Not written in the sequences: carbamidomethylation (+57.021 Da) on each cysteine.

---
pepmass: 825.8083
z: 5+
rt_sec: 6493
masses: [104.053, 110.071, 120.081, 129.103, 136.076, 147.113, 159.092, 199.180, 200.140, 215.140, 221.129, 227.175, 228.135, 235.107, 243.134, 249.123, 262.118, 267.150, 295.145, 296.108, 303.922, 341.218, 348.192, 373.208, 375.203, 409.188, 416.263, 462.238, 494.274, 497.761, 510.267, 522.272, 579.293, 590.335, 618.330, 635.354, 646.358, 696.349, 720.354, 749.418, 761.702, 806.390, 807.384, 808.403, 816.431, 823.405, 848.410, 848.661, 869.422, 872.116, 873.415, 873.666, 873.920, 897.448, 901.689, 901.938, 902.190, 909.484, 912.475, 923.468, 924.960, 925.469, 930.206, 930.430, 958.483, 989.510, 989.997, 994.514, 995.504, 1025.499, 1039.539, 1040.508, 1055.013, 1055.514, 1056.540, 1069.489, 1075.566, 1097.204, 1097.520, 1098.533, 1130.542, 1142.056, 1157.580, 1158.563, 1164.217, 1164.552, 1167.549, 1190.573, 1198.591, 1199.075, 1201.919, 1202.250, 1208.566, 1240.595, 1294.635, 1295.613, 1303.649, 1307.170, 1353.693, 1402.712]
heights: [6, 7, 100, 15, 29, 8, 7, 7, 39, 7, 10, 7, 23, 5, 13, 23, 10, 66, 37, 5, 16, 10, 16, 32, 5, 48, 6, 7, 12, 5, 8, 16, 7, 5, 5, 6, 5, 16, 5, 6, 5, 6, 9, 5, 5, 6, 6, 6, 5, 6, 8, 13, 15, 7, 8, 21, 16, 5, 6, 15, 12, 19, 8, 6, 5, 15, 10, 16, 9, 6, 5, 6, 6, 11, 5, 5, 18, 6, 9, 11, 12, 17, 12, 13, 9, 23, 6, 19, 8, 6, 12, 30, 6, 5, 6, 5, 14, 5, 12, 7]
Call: FFNILTTNTDGKTEFISSMEGFKYPVYAVQWHPEK
Probability correct: 99%
Chemical formula: C193H278N44O55S | Bonds covered: 21 of 34 | Measured neutral mass: 4124.005 Da
Assignments:
120.081 → immonium F
267.150 → a2
409.188 → b3
200.140 → internal-NI-CO
295.145 → b2
373.208 → y3
1202.250 → y31^3 M+1
136.076 → immonium Y
1164.552 → y30^3 M+1
228.135 → internal-NI
925.469 → y15^2 M+1
1142.056 → y19^2
696.349 → y5
522.272 → b4
348.192 → internal-FIS
994.514 → y8
129.103 → y1-H2O
989.510 → y16^2
923.468 → y7
1158.563 → b21-H2O^2
494.274 → a4
1353.693 → y11
1157.580 → y9
924.960 → y15^2
1130.542 → y29^3
1201.919 → y31^3
1098.533 → y18^2
1055.514 → y17^2 M+1
262.118 → internal-FN
341.218 → internal-NIL
1164.217 → y30^3
807.384 → y6-NH3
510.267 → y4
1198.591 → y20^2
147.113 → y1
199.180 → internal-IL-CO
462.238 → y7^2
227.175 → internal-IL
110.071 → immonium H
215.140 → internal-LT
579.293 → y9^2
159.092 → immonium W
1055.013 → y17^2
635.354 → b5
104.053 → immonium M
1167.549 → b10
806.390 → y6-H2O
848.410 → y21^3
235.107 → internal-YA
497.761 → y8^2
761.702 → y19^3
375.203 → internal-FNI
618.330 → b5-NH3

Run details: Sample source (organism): Mus musculus. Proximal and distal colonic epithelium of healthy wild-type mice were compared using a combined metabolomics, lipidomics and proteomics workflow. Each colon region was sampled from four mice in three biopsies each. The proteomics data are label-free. The sample: genotype: wild type; health: healthy. Digestion of the proteins employed trypsin. Data were collected with HCD fragmentation on Q Exactive HF-X.